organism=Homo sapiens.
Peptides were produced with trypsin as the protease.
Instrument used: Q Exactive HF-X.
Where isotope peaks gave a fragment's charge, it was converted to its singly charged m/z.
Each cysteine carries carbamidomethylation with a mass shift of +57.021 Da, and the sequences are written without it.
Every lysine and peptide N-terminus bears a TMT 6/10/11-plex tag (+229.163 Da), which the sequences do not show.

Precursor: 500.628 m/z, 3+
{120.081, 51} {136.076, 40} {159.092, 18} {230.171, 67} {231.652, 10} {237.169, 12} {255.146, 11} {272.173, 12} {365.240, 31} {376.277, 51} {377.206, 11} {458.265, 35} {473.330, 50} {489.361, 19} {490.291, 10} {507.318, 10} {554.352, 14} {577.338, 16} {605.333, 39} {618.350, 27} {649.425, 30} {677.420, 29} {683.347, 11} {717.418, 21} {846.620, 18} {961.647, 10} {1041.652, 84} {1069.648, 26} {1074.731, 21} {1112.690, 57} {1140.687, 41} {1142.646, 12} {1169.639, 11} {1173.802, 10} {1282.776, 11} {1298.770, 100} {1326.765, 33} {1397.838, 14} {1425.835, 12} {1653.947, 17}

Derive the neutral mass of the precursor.
Multiplying (m/z − 1.00728) by 3 gives a neutral mass of 1498.862 Da.

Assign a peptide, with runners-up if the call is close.
M[+15.9949]IQVYFPK, high

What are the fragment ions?
230.171 [cleaved tag] | 376.277 [y1] | 120.081 [imm F] | 473.330 [y2] | 136.076 [imm Y] | 618.350 [b3] | 717.418 [b4] | 554.352 [b3-CH4SO] | 237.169 [y2++] | 377.206 [b1] | 490.291 [b2]